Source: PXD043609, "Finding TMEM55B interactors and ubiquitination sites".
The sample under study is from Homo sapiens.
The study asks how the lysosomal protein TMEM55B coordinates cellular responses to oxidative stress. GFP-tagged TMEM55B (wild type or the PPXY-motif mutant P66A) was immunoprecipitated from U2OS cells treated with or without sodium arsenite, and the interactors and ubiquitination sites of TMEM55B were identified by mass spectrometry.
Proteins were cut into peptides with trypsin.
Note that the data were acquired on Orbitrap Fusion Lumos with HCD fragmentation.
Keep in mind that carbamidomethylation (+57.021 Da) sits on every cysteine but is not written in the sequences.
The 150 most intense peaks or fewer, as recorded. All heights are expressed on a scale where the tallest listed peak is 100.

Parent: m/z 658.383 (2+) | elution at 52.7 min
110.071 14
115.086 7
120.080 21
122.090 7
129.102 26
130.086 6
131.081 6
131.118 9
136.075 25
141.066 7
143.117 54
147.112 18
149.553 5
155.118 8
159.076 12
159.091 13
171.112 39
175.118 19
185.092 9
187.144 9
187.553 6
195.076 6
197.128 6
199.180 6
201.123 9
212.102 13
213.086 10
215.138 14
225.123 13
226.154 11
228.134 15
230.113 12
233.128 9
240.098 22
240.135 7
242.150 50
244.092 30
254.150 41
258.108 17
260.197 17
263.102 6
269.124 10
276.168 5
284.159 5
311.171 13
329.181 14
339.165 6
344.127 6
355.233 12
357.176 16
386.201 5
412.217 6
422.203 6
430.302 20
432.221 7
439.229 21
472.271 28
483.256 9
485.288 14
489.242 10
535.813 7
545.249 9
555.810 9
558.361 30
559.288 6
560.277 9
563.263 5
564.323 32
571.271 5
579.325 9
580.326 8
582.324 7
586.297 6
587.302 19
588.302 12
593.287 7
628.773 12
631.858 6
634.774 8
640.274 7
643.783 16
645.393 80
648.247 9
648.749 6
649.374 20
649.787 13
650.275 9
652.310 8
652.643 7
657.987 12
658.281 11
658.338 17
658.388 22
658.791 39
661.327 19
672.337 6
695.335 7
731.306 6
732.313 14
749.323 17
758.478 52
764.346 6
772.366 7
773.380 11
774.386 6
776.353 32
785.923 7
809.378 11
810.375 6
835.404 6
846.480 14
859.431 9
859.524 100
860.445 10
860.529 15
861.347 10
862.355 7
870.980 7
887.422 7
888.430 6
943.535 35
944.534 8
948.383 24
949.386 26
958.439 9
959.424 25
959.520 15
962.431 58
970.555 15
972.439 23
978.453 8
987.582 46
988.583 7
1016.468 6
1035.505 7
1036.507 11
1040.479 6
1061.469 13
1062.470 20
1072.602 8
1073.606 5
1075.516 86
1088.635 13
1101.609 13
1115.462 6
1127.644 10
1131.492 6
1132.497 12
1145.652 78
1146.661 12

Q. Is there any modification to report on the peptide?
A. No, there is none to report.

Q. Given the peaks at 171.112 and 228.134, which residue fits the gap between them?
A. Measured gap 57.022 versus residue mass 57.021: a match to glycine (G).

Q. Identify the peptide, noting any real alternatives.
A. {"AVGTQTLSGAGLLK": "near certain"}

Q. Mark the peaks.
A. 147.112 y1, 260.197 y2, 430.302 y4, 558.361 y6, 645.393 y7, 758.478 y8, 859.524 y9, 987.582 y10, 1088.635 y11, 1145.652 y12, 171.112 b2, 228.134 b3, 329.181 b4, 129.102 y1-18, 130.086 y1-17, 970.555 y10-17, 485.288 y10-18(2+), 535.813 y11-18(2+), 1127.644 y12-18, 564.323 y12-18(2+), 311.171 b4-18, 439.229 b5-18, 143.117 a2, 649.374 precursor-18(2+), 242.150 internal-AGL, 355.233 internal-AGLL, 386.201 internal-VGTQ, 860.529 y9 isotope, 988.583 y10 isotope, 1146.661 y12 isotope

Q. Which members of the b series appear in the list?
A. b2, b3 and b4.